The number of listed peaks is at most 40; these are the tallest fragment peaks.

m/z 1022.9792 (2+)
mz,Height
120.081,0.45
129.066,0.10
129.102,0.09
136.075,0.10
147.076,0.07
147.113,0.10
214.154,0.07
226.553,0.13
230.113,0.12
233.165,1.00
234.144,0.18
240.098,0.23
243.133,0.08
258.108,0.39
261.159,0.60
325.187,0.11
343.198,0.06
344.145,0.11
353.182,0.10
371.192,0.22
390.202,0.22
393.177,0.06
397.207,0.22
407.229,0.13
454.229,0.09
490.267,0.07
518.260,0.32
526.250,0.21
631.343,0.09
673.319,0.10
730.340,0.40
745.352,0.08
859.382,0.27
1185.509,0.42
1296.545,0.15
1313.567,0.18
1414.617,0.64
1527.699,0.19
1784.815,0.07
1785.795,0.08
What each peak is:
* 147.113 = y(1)
* 234.144 = y(2)
* 397.207 = y(3)
* 526.250 = y(4)
* 673.319 = y(5)
* 730.340 = y(6)
* 859.382 = y(7)
* 1185.509 = y(9)
* 1313.567 = y(10)
* 1414.617 = y(11)
* 1527.699 = y(12)
* 261.159 = b(2)
* 390.202 = b(3)
* 518.260 = b(4)
* 631.343 = b(5)
* 129.102 = y(1)-H2O
* 1296.545 = y(10)-NH3
* 233.165 = a(2)
* 490.267 = a(4)
* 230.113 = internal TQ
* 240.098 = internal EQ-H2O
* 243.133 = internal IE
* 258.108 = internal EQ
* 325.187 = internal QIT-H2O
* 343.198 = internal QIT
* 353.182 = internal IEQ-H2O
* 371.192 = internal IEQ
* 393.177 = internal TQY
* 120.081 = imm F
* 136.075 = imm Y
Rank 1: FIEQITQYYEGFEYSK [firm, 99%]
Modified residues: none; Precursor error: -1.3 ppm; Share of listed intensity explained: 89%; Cleavages seen: 13 of 15; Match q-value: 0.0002; Protein: Isoleucine--tRNA ligase (ileS, Q9XDB4); Protein's organism: Fervidobacterium pennivorans; Neutral mass: 2043.944 Da; Residues the ladder does not order: F1-I2

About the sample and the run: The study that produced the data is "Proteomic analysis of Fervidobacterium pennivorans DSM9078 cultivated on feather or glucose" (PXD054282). The sample analysed here came from Fervidobacterium pennivorans DSM 9078. Sample details: strain: DSM 9078; genome: CP003260. Peptides were produced with trypsin as the protease. MS instrument: Orbitrap Exploris 480.